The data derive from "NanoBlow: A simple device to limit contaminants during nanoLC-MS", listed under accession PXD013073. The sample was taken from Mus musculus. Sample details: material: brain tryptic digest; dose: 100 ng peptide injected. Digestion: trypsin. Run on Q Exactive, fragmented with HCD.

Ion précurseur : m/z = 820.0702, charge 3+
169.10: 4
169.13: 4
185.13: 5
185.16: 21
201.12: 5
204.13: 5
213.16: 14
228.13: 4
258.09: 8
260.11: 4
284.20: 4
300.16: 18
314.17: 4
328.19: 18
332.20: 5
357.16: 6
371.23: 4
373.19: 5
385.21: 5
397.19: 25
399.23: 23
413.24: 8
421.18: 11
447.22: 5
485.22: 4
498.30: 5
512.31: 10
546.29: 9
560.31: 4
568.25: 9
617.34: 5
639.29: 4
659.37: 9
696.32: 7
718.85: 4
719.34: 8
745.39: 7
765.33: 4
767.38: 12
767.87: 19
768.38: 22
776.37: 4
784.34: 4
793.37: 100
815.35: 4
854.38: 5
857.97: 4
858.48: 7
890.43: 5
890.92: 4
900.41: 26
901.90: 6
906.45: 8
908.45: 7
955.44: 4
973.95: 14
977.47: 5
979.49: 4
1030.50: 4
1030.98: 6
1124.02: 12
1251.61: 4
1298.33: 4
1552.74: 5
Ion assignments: -
Suggested sequence: unidentified